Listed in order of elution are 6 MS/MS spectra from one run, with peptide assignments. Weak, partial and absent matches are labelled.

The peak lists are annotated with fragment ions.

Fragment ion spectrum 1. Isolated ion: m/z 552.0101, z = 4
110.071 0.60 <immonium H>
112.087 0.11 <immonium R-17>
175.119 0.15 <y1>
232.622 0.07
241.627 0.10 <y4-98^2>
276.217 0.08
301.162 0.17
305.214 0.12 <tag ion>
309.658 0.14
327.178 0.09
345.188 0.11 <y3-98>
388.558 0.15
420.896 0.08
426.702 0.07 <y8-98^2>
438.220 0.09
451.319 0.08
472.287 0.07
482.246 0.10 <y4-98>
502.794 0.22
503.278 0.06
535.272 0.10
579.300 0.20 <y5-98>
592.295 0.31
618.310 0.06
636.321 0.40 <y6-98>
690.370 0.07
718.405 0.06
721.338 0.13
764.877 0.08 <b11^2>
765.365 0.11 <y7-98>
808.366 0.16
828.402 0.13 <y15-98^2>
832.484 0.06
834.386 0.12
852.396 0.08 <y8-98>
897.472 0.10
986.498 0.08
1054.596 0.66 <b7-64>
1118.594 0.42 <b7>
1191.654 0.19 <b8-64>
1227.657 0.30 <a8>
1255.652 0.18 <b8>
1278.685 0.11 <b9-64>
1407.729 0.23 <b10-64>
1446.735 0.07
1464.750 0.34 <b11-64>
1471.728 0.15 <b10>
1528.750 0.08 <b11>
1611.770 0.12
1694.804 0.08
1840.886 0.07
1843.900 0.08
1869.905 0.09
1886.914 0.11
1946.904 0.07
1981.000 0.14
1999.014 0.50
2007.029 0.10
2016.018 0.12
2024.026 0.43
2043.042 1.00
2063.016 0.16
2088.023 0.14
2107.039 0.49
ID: (tmtpro)-M(ox)AVRPQDHSEGPHTS(ph)R (0.80); (tmtpro)-M(ox)AVRPQDHSEGPHT(ph)SR (0.15)

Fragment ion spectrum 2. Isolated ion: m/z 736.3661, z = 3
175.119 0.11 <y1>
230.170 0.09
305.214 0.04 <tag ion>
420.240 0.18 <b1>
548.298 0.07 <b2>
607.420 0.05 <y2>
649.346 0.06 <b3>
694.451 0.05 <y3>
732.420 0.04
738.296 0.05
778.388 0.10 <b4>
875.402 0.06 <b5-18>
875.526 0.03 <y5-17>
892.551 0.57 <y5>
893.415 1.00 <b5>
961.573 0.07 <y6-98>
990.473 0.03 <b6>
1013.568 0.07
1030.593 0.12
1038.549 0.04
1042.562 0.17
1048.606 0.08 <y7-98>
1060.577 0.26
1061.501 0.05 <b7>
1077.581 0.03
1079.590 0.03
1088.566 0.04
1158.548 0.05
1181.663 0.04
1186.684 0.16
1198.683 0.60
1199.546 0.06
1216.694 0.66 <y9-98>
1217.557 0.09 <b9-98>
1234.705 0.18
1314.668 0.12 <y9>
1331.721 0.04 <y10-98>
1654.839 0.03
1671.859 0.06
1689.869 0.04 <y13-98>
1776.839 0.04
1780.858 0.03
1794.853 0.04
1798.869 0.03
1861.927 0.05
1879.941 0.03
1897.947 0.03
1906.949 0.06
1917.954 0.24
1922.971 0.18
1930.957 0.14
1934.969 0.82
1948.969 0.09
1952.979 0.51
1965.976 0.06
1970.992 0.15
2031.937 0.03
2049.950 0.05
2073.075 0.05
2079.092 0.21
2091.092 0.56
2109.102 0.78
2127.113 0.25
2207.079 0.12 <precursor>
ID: (tmtpro)-DQTEDPASS(ph)PTSK(tmtpro)R (0.95)
PTMs: a TMTpro tag on the N-terminus, phosphorylation on S9 and a TMTpro tag on K13
Intensity explained: 35%
Bonds covered: 11 of 13

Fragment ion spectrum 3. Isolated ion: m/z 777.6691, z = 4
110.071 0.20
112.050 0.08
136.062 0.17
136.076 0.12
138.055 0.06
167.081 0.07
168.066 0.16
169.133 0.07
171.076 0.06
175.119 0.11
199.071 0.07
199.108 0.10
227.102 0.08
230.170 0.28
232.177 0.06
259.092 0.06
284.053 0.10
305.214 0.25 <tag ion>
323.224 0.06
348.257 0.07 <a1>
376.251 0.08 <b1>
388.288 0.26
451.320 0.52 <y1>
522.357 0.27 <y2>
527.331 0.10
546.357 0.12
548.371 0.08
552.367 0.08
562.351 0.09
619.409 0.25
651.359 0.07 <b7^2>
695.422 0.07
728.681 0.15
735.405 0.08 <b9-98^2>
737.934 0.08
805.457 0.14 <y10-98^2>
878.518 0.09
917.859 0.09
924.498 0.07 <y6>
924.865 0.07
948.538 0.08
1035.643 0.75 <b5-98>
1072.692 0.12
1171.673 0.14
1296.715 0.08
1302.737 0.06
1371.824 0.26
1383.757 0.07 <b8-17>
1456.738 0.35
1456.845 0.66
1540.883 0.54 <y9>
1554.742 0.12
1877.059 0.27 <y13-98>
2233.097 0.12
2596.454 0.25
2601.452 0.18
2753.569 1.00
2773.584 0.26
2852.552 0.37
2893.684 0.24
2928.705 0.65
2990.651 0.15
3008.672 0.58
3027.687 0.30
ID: (tmtpro)-AGTK(tmtpro)S(ph)PAVS(ph)PSK(tmtpro)ASEDAK(tmtpro) (0.85); something unlisted (0.15)
PTMs: a TMTpro tag on the N-terminus, a TMTpro tag on K4, phosphorylation on S5, phosphorylation on S9, a TMTpro tag on K12 and a TMTpro tag on K18
Intensity explained: 25%
Bonds covered: 6 of 17

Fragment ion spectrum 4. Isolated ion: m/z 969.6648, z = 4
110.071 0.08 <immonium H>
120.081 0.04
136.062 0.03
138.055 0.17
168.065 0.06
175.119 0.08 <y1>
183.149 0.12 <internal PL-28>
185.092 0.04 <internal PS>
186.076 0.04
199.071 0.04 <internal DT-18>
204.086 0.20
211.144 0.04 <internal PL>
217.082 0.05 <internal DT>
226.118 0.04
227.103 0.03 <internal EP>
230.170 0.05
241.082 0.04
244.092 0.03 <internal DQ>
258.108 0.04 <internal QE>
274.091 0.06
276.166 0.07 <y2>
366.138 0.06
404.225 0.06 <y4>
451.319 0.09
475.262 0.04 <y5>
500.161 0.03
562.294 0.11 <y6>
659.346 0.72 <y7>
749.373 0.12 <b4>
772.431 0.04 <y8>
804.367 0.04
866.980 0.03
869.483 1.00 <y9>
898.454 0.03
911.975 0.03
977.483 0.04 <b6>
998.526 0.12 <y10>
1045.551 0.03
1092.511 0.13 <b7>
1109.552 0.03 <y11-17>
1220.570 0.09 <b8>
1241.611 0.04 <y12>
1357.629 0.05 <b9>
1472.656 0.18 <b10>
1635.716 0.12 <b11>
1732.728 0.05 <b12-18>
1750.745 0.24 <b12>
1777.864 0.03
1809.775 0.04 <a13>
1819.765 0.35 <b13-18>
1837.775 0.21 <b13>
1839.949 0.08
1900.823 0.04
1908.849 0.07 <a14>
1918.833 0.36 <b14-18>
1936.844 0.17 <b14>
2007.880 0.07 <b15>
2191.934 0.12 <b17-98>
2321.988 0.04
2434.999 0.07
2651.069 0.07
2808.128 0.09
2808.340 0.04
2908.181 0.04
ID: (tmtpro)-NQSDLDDQHDYDSVAS(ph)DEDTDQEPLPSAGATR (0.80); (tmtpro)-NQSDLDDQHDYDSVASDEDT(ph)DQEPLPSAGATR (0.15)

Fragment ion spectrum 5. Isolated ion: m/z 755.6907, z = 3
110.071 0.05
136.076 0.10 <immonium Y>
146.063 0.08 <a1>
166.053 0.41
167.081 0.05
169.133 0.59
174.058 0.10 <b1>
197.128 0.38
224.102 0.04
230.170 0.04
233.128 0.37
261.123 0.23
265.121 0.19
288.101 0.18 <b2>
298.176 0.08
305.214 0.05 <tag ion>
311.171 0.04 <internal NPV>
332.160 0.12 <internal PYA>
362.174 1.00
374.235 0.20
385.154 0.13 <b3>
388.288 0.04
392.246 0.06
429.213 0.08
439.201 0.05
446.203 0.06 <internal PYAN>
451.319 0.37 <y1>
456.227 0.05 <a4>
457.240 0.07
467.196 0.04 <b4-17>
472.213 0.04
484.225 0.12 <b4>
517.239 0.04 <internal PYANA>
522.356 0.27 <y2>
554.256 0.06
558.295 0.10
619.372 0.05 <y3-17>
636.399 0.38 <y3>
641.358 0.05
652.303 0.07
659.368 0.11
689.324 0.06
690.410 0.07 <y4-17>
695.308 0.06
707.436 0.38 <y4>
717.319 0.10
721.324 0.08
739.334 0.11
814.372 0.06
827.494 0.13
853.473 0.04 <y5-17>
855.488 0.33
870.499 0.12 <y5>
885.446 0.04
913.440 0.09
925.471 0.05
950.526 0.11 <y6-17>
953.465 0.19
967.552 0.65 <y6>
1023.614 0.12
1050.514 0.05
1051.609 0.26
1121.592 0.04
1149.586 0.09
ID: (ac)-MNPVYS(ph)PGSSGVPYANAK(tmtpro) (0.70); (ac)-MNPVYSPGS(ph)SGVPYANAK(tmtpro) (0.10); (ac)-MNPVYSPGSS(ph)GVPYANAK(tmtpro) (0.10)

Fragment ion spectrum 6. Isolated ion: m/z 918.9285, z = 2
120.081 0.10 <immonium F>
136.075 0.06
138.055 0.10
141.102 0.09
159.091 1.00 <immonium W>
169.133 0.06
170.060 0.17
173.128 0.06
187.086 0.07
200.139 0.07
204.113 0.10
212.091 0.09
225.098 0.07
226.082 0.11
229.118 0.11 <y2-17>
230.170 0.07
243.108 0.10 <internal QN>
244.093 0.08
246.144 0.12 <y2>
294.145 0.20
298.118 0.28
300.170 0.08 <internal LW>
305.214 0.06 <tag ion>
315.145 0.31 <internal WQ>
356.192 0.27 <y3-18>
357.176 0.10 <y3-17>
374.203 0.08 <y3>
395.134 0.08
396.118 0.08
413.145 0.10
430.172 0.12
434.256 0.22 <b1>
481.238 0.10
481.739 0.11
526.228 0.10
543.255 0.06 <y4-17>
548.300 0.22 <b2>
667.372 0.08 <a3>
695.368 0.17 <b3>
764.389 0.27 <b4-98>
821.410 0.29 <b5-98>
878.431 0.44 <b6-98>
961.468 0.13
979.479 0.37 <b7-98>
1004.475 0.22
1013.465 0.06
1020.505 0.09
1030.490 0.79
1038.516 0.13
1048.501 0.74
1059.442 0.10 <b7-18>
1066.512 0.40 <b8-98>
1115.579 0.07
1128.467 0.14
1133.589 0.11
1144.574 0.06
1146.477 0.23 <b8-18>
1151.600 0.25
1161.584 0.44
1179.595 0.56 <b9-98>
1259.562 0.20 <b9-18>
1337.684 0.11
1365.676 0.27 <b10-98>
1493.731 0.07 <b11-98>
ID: (tmtpro)-ENFS(ph)GGTSLWQNI (0.99)
PTMs: a TMTpro tag on the N-terminus and phosphorylation on S4
Intensity explained: 52%
Bonds covered: 5 of 12

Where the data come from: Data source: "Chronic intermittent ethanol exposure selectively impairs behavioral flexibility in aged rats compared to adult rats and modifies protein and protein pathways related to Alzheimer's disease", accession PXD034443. The sample is from Rattus norvegicus. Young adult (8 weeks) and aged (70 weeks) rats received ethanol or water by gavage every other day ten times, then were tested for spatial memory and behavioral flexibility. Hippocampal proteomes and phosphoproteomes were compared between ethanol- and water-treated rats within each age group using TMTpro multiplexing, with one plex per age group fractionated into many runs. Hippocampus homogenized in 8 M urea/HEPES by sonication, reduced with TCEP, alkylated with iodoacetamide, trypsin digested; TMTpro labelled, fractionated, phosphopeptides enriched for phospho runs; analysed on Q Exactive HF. The protein sample was treated with trypsin for digestion. Instrument: Q Exactive HF.